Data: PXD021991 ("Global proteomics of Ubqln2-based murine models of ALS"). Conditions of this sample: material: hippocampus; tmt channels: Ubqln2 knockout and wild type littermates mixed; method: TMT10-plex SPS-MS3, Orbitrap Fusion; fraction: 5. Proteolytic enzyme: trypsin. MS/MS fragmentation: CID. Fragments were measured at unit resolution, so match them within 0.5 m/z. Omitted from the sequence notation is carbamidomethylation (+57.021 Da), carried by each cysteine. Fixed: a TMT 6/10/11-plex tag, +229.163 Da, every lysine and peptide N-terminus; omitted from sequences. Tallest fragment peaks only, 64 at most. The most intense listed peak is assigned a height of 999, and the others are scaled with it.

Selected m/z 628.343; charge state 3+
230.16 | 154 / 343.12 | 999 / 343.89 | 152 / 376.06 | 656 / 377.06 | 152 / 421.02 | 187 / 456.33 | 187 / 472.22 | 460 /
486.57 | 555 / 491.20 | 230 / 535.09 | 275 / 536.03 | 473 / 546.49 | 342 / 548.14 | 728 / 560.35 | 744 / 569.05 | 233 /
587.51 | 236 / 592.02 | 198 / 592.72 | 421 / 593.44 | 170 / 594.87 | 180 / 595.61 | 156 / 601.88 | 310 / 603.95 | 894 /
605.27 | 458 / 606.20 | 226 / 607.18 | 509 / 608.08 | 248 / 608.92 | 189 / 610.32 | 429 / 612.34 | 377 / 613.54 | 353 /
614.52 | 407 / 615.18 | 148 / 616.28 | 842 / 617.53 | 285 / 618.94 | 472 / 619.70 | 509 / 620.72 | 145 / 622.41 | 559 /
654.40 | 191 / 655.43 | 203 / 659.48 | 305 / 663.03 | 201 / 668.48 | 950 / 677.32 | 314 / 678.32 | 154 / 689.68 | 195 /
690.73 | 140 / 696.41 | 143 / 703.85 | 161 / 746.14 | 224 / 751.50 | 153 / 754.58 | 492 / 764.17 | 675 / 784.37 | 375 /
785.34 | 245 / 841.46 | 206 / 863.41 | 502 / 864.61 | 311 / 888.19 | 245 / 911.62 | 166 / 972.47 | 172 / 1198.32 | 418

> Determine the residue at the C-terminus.
Residue: lysine (K).

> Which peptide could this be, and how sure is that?
RAIDGVMFSEGDK (99%)

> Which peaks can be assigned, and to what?
  343.12 b4++
  376.06 y1
  377.06 y1 isotope
  421.02 b6++
  456.33 y6++
  486.57 b7++
  491.20 y2
  548.14 y3
  560.35 b8++
  594.87 b9-H2O++
  603.95 b9++
  622.41 precursor-H2O+++
  668.48 b10++
  677.32 y4
  678.32 y4 isotope
  754.58 b12++
  764.17 y5
  841.46 b6
  972.47 b7
  1198.32 y9

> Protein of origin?
Neural cell adhesion molecule 2 (Ncam2, O35136, Mus musculus), residues 336 to 348.

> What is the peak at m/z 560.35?
At m/z 560.35: b8++, corresponding to the first 8 residues (RAIDGVMF), charge 2+.

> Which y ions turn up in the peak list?
y1, y2, y3, y4, y5, y6 and y9.

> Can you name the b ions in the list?
b4, b6, b7, b8, b9, b10 and b12.